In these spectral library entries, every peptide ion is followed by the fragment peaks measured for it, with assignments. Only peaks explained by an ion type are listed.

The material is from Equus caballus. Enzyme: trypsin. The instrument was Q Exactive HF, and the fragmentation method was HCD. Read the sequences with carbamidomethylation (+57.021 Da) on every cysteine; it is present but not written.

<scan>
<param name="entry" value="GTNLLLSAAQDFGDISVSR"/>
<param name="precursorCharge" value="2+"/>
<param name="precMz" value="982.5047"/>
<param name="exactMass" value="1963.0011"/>
<mz_values>1352.6384 1465.7157 1194.5718 386.2037 561.3347 880.4551 1265.6058 273.1195 175.1187 120.0806 1123.5338 995.4700 358.2087 448.2499 228.1345 733.3763 159.0762 255.1081 200.1398 101.0712 262.1502 499.2899 482.2650</mz_values>
<intensity_values>100 59 58 48 47 43 40 37 36 36 36 35 29 27 26 24 22 19 18 15 14 14 14</intensity_values>
<ion>"y13" "y14" "y11" "b4" "y5" "y8" "y12" "b3" "y1" "immonium F" "y10" "y9" "a4" "y4" "internal NL" "y7" "b2" "b3-H2O" "internal NL-CO" "immonium Q" "y2" "b5" "b5-NH3"</ion>
</scan>
How sure: 99%

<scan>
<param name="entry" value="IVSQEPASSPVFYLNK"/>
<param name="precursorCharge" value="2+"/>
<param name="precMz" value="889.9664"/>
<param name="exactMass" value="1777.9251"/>
<mz_values>1222.6454 129.1023 216.0982 345.1403 185.1654 213.1603 880.4897 881.4664 684.3725 147.1129 261.1560 136.0760 557.2959 258.1086 120.0811 1054.5546 537.3070 130.0864 1351.6885 374.2406</mz_values>
<intensity_values>100 72 70 54 50 46 40 39 36 29 29 26 22 21 19 19 19 17 16 16</intensity_values>
<ion>"y11" "y1-H2O" "internal SQ" "internal SQE" "a2" "b2" "y7" "precursor-NH3²⁺" "y5" "y1" "y2" "immonium Y" "b5" "internal QE" "immonium F" "y9" "y4" "y1-NH3" "y12" "y3"</ion>
</scan>
How sure: 99%

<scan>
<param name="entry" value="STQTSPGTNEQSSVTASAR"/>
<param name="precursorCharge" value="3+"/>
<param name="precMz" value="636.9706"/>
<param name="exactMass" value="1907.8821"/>
<mz_values>505.2754 778.4059 691.3761 246.1556 175.1193 702.8392 101.0713 604.3420 404.2259 906.4653 171.0766</mz_values>
<intensity_values>100 82 57 48 47 45 44 38 33 32 27</intensity_values>
<ion>"y5" "y8" "y7" "y2" "y1" "y14²⁺" "immonium Q" "y6" "y4" "y9" "b2-H2O"</ion>
</scan>
How sure: 99%